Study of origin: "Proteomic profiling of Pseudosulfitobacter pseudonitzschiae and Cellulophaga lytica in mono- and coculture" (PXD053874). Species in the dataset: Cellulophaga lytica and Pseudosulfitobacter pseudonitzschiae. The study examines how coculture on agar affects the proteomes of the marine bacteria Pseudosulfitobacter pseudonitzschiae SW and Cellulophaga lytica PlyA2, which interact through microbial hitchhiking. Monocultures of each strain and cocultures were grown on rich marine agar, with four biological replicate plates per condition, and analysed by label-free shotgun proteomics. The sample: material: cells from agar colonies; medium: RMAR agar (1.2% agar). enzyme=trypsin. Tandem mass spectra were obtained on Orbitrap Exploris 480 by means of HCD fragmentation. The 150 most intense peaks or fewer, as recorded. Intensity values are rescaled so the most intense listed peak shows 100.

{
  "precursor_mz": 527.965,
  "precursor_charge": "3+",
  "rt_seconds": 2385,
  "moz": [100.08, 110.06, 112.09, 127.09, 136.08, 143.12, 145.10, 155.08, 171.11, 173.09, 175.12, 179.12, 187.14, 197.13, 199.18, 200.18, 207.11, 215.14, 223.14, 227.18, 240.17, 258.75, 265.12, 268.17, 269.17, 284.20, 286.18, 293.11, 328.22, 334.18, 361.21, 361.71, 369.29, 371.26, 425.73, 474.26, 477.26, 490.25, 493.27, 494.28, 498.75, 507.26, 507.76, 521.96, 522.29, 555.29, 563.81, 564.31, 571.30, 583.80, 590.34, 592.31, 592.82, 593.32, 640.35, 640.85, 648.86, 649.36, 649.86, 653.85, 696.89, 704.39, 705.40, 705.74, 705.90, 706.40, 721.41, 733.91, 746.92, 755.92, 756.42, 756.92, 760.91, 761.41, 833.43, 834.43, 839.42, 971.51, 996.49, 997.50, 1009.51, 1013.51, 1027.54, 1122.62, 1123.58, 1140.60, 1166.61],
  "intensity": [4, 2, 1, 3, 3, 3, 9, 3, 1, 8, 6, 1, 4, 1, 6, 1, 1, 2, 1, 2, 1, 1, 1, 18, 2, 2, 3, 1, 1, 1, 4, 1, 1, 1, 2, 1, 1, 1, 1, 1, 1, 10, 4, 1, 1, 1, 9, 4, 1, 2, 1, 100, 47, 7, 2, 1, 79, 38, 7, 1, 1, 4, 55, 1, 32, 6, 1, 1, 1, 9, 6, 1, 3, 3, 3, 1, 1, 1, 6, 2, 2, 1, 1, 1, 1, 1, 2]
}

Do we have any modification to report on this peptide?
Negative.

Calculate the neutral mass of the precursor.
1580.873 Da, which is the difference m/z − 1.00728 multiplied by 3.

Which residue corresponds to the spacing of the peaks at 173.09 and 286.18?
The gap equals 113.09 and corresponds to leucine or isoleucine (L/I), which has a residue mass of 113.08.

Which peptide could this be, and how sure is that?
  ATLLGIYENLYRR	firm, 99%

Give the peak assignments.
592.31 is y9++, 648.86 is y10++, 705.40 is y11++, 592.82 is y9++ 13C, 649.36 is y10++ 13C, 705.90 is y11++ 13C, 268.17 is b3-H2O+, 507.26 is y7++, 145.10 is a2+, 563.81 is y8++, 755.92 is y12++, 173.09 is b2+, 593.32 is y9++ 13C2, 649.86 is y10++ 13C2, 706.40 is y11++ 13C2, 756.42 is y12++ 13C, 175.12 is y1+, 996.49 is y7-NH3+, 199.18 is int. LL-CO, 187.14 is int. TL-CO, 507.76 is y7++ 13C, 704.39 is b12++, 564.31 is y8++ 13C, 361.21 is y5++, 143.12 is int. LG-CO, 136.08 is imm(Y), 286.18 is b3+, 833.43 is y6-NH3+, 155.08 is b2-H2O+, 215.14 is int. TL, 640.35 is y10-NH3++, 284.20 is int. LLG, 1166.61 is y9-NH3+, 997.50 is y7-NH3+ 13C, 425.73 is y6++, 227.18 is int. LL, 583.80 is y9-NH3++, 269.17 is b3-H2O+ 13C, 477.26 is y3-NH3+, 293.11 is int. YE, 721.41 is y5+, 498.75 is y7-NH3++, 696.89 is y11-NH3++, 1013.51 is y7+, 834.43 is y6-NH3+ 13C, 746.92 is y12-H2O++, 521.96 is prec-H2O+++, 197.13 is int. TL-H2O, 112.09 is imm(R-NH3), 590.34 is y4-NH3+, 522.29 is prec-H2O+++ 13C, 361.71 is y5++ 13C, 640.85 is y10-NH3++ 13C, 334.18 is int. GIY, 756.92 is y12++ 13C2, 171.11 is int. LG, 555.29 is y8-NH3++, 494.28 is y3+, 265.12 is int. YE-CO, 328.22 is int. TLL, 200.18 is int. LL-CO 13C

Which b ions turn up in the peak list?
b2, b3 and b12.

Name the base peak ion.
m/z 592.31 is y9++: the last 9 residues (GIYENLYRR), charge 2+.